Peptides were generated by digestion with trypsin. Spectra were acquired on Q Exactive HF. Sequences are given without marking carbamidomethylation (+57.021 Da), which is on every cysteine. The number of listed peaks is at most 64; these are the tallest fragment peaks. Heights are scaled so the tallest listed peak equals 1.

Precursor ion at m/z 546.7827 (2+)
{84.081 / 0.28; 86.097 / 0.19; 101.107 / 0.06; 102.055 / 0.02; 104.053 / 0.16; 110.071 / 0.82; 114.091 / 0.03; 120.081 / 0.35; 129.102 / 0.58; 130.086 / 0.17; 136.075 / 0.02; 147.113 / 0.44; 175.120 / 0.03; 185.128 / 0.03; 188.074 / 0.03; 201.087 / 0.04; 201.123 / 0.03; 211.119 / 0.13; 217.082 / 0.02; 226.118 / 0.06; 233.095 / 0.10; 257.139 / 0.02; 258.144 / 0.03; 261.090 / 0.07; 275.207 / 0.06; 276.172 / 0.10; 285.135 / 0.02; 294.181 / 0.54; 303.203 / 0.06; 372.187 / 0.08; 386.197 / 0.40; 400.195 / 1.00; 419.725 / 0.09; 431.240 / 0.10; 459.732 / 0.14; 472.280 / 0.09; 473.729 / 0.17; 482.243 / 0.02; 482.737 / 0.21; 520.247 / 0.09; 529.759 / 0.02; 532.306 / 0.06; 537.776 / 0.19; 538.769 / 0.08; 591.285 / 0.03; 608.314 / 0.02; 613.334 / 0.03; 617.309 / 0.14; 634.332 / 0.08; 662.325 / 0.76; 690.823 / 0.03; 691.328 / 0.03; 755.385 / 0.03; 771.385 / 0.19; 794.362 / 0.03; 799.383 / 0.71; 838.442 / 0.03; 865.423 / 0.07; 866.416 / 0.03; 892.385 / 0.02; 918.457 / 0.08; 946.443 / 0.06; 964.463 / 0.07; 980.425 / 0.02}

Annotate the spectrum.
{"y1": 147.113, "y2": 294.181, "y3": 431.240, "y7": 865.423, "b4": 520.247, "b5": 591.285, "b6": 662.325, "b7": 799.383, "b7^2+": 400.195, "b8": 946.443, "b8^2+": 473.729, "y1-H2O": 129.102, "y1-NH3": 130.086, "y2-H2O": 276.172, "b2-NH3": 211.119, "a6": 634.332, "a7": 771.385, "a8": 918.457, "prec-H2O^2+": 537.776, "EA internal": 201.087, "HF-CO internal": 257.139, "HF internal": 285.135, "immonium K-NH3": 84.081, "immonium K": 101.107, "immonium E": 102.055, "immonium H": 110.071, "immonium F": 120.081, "immonium Y": 136.075}

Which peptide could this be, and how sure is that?
ARYEAAHFK, probability 99%